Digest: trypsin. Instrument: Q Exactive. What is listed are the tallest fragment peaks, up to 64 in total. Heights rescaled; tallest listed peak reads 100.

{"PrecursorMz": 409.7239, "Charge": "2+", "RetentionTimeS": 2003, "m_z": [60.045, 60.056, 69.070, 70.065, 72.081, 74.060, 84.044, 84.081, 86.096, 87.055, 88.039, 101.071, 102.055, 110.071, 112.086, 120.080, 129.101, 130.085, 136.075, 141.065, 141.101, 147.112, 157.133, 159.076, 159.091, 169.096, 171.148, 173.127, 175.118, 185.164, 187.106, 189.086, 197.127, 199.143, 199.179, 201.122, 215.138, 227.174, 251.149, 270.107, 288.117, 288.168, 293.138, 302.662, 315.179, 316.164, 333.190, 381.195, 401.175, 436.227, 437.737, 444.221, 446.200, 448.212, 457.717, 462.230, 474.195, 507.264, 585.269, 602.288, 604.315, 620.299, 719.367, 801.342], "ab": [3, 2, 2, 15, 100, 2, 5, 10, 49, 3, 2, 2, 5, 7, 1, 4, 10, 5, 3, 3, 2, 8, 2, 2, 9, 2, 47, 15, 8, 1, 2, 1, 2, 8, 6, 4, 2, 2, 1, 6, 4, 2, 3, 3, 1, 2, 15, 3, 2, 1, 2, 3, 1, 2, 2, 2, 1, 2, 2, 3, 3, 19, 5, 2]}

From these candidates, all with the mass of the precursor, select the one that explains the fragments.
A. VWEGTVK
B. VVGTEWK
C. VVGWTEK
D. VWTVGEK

B: VVGTEWK. Count of matched b and y ions: 2 for A, 6 for B, 4 for C and 2 for D.

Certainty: firm
Marked peaks:
imm. V	72.08
imm. T	74.06
imm. E-H2O	84.04
imm. K-NH3	84.08
imm. E	102.06
y(1)-H2O	129.10
y(1)-NH3	130.09
internal GT-H2O	141.07
y(1)	147.11
internal GT	159.08
imm. W	159.09
a(2)	171.15
b(2)	199.14
internal GTE-H2O	270.11
internal GTE	288.12
y(2)-H2O	315.18
y(2)-NH3	316.16
y(2)	333.19
y(3)-H2O	444.22
y(3)	462.23
internal GTEW	474.20
y(5)-H2O	602.29
y(5)	620.30
y(6)	719.37